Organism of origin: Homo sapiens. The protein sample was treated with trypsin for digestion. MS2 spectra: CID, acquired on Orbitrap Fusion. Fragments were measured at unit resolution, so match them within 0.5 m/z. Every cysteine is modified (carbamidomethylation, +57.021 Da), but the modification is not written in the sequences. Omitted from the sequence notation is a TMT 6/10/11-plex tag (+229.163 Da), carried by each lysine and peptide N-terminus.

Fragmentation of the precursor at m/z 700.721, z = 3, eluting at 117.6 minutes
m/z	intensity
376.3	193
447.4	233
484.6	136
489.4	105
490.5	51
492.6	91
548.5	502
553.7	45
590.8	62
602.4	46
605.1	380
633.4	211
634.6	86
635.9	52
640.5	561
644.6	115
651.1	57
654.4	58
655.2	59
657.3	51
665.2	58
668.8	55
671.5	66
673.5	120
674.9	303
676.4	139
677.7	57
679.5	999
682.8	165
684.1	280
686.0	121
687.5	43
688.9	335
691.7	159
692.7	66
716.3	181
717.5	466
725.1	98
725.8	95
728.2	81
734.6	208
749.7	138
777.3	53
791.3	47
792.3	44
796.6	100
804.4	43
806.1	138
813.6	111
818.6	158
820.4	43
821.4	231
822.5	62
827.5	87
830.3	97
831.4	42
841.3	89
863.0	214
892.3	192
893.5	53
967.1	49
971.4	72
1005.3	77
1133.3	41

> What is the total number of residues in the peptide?
The peptide is 15 residues long.

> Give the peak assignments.
m/z 376.3: y1 +K
m/z 447.4: y2 +A
m/z 633.4: y3 +W
m/z 821.4: y5 +ST
m/z 635.9: y9 2+
m/z 602.4: b4
m/z 717.5: b5 +D
m/z 830.3: b6 +L
m/z 484.6: b7 2+ +H
m/z 548.5: b8 2+ +Q
m/z 605.1: b9 2+ +L
m/z 640.5: b10 2+ +A
m/z 684.1: b11 2+ +S
m/z 827.5: b13 2+ +TW
m/z 863.0: b14 2+ +A
m/z 804.4: y5-NH3
m/z 674.9: b11-H2O 2+
m/z 818.6: b13-H2O 2+
m/z 734.6: y4 or b12 2+
m/z 892.3: y6 or y14 2+
m/z 634.6: y3 13C
m/z 822.5: y5 13C
m/z 831.4: b6 13C

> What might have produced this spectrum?
SGEVDLHQLASTWAK, probability 99%

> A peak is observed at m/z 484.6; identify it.
The peak at m/z 484.6 is assigned to b7 2+, which represents the first 7 residues (SGEVDLH), charge 2+.

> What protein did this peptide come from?
Ferry endosomal RAB5 effector complex subunit 3 (FERRY3, Q9NQ89), residues 90 to 104.

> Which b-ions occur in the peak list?
b4, b5, b6, b7, b8, b9, b10, b11, b13 and b14.

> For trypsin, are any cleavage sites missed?
No.